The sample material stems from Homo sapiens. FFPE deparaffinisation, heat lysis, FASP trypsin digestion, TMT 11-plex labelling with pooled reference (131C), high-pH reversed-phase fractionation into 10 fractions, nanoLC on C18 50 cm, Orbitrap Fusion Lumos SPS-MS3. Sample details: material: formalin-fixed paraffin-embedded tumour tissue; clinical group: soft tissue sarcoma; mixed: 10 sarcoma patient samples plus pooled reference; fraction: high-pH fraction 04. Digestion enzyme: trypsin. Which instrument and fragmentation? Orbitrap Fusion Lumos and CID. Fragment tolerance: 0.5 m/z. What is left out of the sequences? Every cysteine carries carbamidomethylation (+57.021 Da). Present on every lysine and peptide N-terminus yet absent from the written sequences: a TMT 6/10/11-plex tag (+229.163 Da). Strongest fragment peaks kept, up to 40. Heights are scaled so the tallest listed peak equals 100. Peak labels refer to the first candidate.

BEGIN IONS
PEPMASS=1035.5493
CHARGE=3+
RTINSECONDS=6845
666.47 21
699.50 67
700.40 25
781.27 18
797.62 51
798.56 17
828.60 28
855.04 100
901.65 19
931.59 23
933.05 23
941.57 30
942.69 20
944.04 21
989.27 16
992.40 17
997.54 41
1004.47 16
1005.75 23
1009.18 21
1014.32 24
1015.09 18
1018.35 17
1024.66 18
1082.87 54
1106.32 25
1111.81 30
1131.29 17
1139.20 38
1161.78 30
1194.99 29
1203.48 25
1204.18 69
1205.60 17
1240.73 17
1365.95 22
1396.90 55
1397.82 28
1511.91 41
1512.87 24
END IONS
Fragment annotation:
699.50	y4+
828.60	y5+
941.57	y6+
1111.81	y8+
1240.73	y9+
1396.90	y11+
1511.91	y12+
1106.32	y18++
781.27	b5+
666.47	b10++
797.62	b12++
855.04	b13++
933.05	b15++
997.54	b16++
1082.87	b18++
1139.20	b19++
1203.48	b20++
700.40	y4+ M+1
942.69	y6+ M+1
1397.82	y11+ M+1
1512.87	y12+ M+1
Candidate: YDAMALGNHEFDN[+0.9840]GVEGLIEPLLK
How sure: 85%
Also possible: nothing close
PTMs: deamidation on N13; Elemental formula: C134[13C]8H220N30[15N]2O43S; Mass error: +10.3 ppm; Share of listed intensity explained: 64%; Bonds covered: 10 of 23; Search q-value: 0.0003; Protein: 5'-nucleotidase (NT5E, P21589); Protein positions: 110-133; Protein's organism: Homo sapiens; Stretches of unproven order: Y1-A5, G7-E10, F11-D12, G14-V15, G17-L18, P21-K24